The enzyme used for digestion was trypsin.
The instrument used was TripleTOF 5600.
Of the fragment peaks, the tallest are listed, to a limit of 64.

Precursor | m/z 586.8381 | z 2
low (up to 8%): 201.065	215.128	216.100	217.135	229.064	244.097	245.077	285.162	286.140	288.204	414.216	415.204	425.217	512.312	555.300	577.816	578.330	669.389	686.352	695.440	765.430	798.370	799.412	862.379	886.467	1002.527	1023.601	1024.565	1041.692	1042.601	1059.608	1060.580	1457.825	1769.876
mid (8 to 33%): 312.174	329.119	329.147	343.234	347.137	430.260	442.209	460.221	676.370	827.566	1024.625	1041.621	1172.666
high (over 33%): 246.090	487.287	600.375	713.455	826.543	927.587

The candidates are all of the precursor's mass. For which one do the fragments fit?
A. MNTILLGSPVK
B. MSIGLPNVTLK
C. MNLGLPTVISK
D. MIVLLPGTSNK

Choose A, MNTILLGSPVK.

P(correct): 0.99
Explained peaks: b2-NH3 229.064, b2 246.090, y3 343.234, b3 347.137, b4-H2O 442.209, b4 460.221, y5 487.287, y10-H2O^2+ 512.312, b5-H2O 555.300, parent-NH3^2+ 578.330, y6 600.375, y7-H2O 695.440, y7 713.455, y8 826.543, y9 927.587, y10 1041.621, parent 1172.666